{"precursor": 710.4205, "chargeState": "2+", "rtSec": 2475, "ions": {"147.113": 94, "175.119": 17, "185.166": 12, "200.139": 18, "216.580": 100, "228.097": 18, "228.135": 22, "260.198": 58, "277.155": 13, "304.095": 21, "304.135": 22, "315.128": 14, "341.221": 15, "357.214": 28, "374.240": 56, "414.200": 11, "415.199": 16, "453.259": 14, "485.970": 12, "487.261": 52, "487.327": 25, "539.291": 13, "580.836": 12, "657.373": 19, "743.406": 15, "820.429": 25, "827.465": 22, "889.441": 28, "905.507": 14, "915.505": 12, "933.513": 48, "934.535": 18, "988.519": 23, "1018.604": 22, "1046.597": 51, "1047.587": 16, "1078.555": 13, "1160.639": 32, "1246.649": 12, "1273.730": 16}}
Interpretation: RKSDGIYIINLK (very strong)
Modified residues: none
Calculated monoisotopic mass: 1418.8245 Da
Precursor error: +1.3 ppm
Share of listed intensity explained: 58%
Cleavages seen: 7 of 11
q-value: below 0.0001
Order taken from the database: R1-D4, G5-I6
Peak assignments: 147.113 -> y1, 260.198 -> y2, 374.240 -> y3, 487.261 -> b4, 1046.597 -> b9, 933.513 -> b8, 1160.639 -> b10, 357.214 -> y3-NH3, 820.429 -> b7, 487.327 -> y4, 228.135 -> internal IN, 1018.604 -> a9, 657.373 -> b6, 200.139 -> internal IN-CO, 1273.730 -> b11, 341.221 -> internal IIN, 277.155 -> internal IY, 915.505 -> b8-H2O

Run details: The sample was prepared from Bos taurus. Recorded for this sample: material: anterior pituitary; time: 21 weeks of age. Digestion enzyme: trypsin. Data were collected with HCD fragmentation on Q Exactive HF.